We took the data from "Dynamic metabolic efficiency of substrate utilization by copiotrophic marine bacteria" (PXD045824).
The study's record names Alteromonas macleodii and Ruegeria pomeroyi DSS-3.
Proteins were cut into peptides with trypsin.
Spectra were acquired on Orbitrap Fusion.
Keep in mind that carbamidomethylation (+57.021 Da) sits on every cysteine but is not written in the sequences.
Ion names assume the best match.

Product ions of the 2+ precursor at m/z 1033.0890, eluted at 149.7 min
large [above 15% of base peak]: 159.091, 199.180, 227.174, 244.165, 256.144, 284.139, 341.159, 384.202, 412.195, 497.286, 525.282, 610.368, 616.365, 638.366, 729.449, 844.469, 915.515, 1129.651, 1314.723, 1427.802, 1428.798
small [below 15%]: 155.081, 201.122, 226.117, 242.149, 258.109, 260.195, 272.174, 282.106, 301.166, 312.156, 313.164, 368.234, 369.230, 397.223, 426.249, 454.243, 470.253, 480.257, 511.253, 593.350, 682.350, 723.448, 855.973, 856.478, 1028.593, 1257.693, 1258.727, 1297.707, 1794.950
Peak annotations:
y2 +LK 260.195
y6 616.365
y7 +L 729.449
y8 +D 844.469
y9 +A 915.515
y10 +L 1028.593
y11 +T 1129.651
y12 +Q 1257.693
y13 +G 1314.723
y14 +I 1427.802
y16²⁺ +PW 855.973
b2 +IL 227.174
b6 638.366
y13-NH3 1297.707
a2 199.180
a6 610.368
int GP 155.081
int AGP 226.117
int LAG 242.149
int PW-CO 256.144
int GAE 258.109
int PW 284.139
int GPW 341.159
int PWI 397.223
int AGPW 412.195
int GPWI 454.243
imm W 159.091
y16²⁺ 13C 856.478
y14 13C 1428.798
Proposed peptides:
1. ILAGPWIGQTLADLGAEVLK: confident
Formula: C96H157N23O27; Calculated mass: 2064.1619 Da; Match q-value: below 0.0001; Taxon: Ruegeria pomeroyi; Observed mass: 2064.163 Da; Order not fixed by the main ion series: A3-G4, P5-W6, G15-V18, L19-K20